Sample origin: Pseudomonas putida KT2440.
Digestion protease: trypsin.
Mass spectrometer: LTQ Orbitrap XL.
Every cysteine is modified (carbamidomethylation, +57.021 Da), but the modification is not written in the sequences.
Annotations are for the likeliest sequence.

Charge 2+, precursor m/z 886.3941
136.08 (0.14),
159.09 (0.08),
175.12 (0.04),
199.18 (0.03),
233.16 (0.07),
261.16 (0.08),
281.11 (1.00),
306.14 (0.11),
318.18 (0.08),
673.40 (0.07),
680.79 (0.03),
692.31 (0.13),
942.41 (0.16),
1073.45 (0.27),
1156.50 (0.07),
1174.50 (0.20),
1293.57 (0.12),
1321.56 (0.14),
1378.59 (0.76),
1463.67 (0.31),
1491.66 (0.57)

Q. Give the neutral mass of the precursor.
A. (m/z − 1.00728) × 2 = 1770.774 Da.

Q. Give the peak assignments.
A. 281.11 is y2, 692.31 is b5, 942.41 is b7, 1073.45 is b8, 1174.50 is b9, 1321.56 is b10, 1378.59 is b11, 1491.66 is b12, 1156.50 is b9-H2O, 680.79 is b11-H2O++, 1293.57 is a10, 1463.67 is a12, 233.16 is int(LF-CO), 261.16 is int(LF), 306.14 is int(TFG), 318.18 is int(FGL), 136.08 is imm. Y, 159.09 is imm. W

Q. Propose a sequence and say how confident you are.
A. DRSWFSYMTFGLFD
Certainty: 99%